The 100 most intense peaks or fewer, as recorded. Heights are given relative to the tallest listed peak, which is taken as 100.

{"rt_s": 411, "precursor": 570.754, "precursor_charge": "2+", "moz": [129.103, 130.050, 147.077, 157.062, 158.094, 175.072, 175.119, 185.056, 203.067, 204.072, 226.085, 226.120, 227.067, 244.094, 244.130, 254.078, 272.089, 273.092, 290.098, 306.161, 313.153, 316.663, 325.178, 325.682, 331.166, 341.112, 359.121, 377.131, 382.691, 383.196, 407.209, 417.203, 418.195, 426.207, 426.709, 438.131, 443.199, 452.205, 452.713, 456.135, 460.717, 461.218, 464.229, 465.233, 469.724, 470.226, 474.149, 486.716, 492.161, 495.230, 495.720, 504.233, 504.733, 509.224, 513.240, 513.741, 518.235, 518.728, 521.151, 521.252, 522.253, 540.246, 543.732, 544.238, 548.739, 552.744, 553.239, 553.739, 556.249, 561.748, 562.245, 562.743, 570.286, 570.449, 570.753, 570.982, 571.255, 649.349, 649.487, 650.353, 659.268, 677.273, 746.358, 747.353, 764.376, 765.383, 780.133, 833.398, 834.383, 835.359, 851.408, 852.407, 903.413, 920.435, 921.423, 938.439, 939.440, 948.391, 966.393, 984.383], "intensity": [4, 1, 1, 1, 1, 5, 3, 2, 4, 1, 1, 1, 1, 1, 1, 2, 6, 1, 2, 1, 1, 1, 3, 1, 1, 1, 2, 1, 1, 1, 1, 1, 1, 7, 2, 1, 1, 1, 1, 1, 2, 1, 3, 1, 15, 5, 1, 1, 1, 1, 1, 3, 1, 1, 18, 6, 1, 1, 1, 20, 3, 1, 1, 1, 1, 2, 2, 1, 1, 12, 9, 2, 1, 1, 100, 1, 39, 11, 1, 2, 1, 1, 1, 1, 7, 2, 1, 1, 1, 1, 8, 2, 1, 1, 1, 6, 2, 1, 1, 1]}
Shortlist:
1. DSSSDKGGTMR (confidence 99%)
PTMs: none | Molecular formula: C42H73N15O20S | Monoisotopic mass: 1139.4877 Da | Matched intensity: 90% | Protein match: CTP synthase (pyrG, Q72BL2) | Location: 433-443 | Measured neutral mass: 1139.493 Da | Residues whose order the peaks leave open: none
Peak assignments: 175.119: y1 +R | 306.161: y2 +M | 407.209: y3 +T | 464.229: y4 +G | 521.252: y5 +G | 649.349: y6 +K | 325.178: y6 2+ | 764.376: y7 +D | 382.691: y7 2+ | 851.408: y8 +S | 426.207: y8 2+ | 938.439: y9 +S | 469.724: y9 2+ | 513.240: y10 2+ +S | 203.067: b2 +DS | 290.098: b3 +S | 377.131: b4 +S | 492.161: b5 +D | 677.273: b7 +KG | 966.393: b10 +GTM | 158.094: y1-NH3 | 316.663: y6-NH3 2+ | 746.358: y7-H2O | 747.353: y7-NH3 | 833.398: y8-H2O | 834.383: y8-NH3 | 417.203: y8-H2O 2+ | 920.435: y9-H2O | 460.717: y9-H2O 2+ | 185.056: b2-H2O | 272.089: b3-H2O | 359.121: b4-H2O | 474.149: b5-H2O | 659.268: b7-H2O | 175.072: a2 | 561.748: precursor-H2O 2+ | 570.753: precursor 2+ | 244.130: int DK | 313.153: int SDK-H2O | 331.166: int SDK | 418.195: int SSDK | 204.072: b2 iso1 | 273.092: b3-H2O iso1 | 325.682: y6 2+ iso1 | 383.196: y7 2+ iso1 | 426.709: y8 2+ iso1 | 461.218: y9-H2O 2+ iso1 | 465.233: y4 iso1 | 470.226: y9 2+ iso1 | 513.741: y10 2+ iso1 | 522.253: y5 iso1 | 562.245: precursor-H2O 2+ iso1 | 562.743: precursor-H2O 2+ iso2 | 571.255: precursor 2+ iso1 | 650.353: y6 iso1 | 765.383: y7 iso1 | 852.407: y8 iso1 | 939.440: y9 iso1

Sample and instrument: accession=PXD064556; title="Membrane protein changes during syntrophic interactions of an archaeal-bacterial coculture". Organisms in this study: Nitratidesulfovibrio vulgaris str. Hildenborough and Methanococcus maripaludis S2. Sample conditions: material: whole cells; medium: CCMA medium, anaerobic, 37 °C; time: stationary phase. Proteins were digested with trypsin. Fragmentation: HCD; instrument: Orbitrap Exploris 480.